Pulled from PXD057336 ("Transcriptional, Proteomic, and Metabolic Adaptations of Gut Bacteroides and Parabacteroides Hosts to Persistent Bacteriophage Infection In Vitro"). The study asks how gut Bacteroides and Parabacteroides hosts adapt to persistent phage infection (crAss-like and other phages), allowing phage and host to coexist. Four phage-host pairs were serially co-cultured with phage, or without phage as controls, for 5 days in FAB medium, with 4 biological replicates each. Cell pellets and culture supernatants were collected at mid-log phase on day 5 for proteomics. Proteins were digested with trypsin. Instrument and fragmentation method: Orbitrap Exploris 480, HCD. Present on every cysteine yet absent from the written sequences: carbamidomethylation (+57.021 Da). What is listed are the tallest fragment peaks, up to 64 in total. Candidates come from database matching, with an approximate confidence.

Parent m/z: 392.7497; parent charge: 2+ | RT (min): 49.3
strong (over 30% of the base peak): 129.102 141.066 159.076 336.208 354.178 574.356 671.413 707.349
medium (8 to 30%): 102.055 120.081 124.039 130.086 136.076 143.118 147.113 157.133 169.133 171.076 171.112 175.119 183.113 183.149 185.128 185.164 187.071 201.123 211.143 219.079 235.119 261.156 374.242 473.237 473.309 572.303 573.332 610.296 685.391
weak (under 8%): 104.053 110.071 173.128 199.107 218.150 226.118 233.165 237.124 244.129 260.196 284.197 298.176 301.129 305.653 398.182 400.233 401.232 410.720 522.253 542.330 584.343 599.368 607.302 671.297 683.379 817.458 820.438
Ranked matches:
#1 LPTVLNK (almost certain, 99%)
Theoretical neutral mass: 783.4854 Da
Precursor mass error: -0.8 ppm
Share of listed intensity explained: 36%
Backbone bonds with an ion: 6 of 6
Observed mass: 783.485 Da
Residues the ladder does not order: none
Labelled peaks:
147.113	y1
261.156	y2
374.242	y3
473.309	y4
574.356	y5
671.413	y6
336.208	y6^2
211.143	b2
129.102	y1-18
130.086	y1-17
244.129	y2-17
183.149	a2
284.197	a3
298.176	internal-PTV
Looks chimeric with: GEVALPHYYK (3+), giving b2 187.071, y3 473.237, y4 610.296, y5 707.349, y6 820.438